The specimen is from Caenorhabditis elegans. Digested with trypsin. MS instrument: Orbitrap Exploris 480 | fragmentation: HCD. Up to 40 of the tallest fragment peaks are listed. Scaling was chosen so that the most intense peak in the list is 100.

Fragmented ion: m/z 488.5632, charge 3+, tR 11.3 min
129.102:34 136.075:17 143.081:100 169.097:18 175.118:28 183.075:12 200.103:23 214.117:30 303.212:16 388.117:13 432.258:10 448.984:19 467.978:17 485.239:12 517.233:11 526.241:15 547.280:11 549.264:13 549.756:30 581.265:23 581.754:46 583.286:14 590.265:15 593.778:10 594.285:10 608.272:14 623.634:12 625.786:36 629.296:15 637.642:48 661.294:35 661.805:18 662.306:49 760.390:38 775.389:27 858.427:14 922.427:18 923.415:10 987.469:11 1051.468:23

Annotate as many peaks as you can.
y(1) 175.118 | y(2) 303.212 | y(3) 432.258 | y(4) 547.280 | y(5) 662.306 | y(6) 775.389 | y(7) 922.427 | y(8) 1051.468 | y(8)(2+) 526.241 | y(9)(2+) 590.265 | y(10)(2+) 625.786 | b(2) 143.081 | b(3) 214.117 | y(7)-CH4SO 858.427 | y(8)-CH4SO 987.469 | y(8)-H2O(2+) 517.233 | y(9)-H2O(2+) 581.265 | y(9)-NH3(2+) 581.754 | internal AQ 200.103

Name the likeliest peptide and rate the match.
1) AAAAQEM(ox)IDDEKR (confident)

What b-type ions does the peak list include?
b2 and b3.

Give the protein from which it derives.
Uncharacterized protein ZK632.2 (ZK632.2, P34648), residues 223 to 235.

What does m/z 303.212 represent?
The peak at m/z 303.212 is the ion y(2), which here means the last 2 residues (KR), charge 1+.